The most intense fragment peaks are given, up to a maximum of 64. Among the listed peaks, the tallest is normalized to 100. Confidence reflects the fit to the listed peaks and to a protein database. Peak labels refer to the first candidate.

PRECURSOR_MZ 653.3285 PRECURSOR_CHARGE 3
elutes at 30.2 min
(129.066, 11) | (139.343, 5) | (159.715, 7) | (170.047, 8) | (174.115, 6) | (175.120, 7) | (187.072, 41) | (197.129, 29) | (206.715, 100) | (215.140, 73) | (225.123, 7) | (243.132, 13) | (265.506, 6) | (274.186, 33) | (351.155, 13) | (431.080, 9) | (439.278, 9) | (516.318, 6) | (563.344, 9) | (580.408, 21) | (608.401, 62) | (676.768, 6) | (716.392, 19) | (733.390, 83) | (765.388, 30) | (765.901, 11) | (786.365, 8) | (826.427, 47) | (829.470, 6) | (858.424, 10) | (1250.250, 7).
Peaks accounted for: 175.120: y1 +R, 274.186: y2 +V, 516.318: y4 +LE, 716.392: y6 +AE, 829.470: y7 +I, 765.388: y13++, 858.424: y15++ +GE, 243.132: b2 +EI, 733.390: y13-CH4SO++, 826.427: y15-CH4SO++, 225.123: b2-H2O, 215.140: a2
Assignment: EIGEPM(ox)RGQDIAELEVR
Probability correct: 0.90
Other candidates: none close
Mods: oxidation on M6
Molecular formula: C81H136N24O30S
Precursor error: +3.2 ppm
Share of listed intensity explained: 48%
Bonds covered: 7 of 16
Organism: Pyrococcus furiosus
Observed mass: 1956.964 Da
Residues whose order the peaks leave open: E1-I2, G3-E4, P5-D10, A12-E13, L14-E15

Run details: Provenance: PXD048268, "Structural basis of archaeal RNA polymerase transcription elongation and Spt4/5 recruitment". The sample is from Pyrococcus furiosus. Sample conditions: strain: HisOnly; material: His-tag affinity eluate from cell lysate; genotype: plasmid expressing 6xHis-tag only; treatment: pulldown bait: His-tag only (control); time: 12 hours growth; medium: half-strength SME with yeast extract, peptone, pyruvate; setting: 95 °C, anaerobic. The proteins underwent trypsin digestion. These spectra were measured on Q Exactive HF.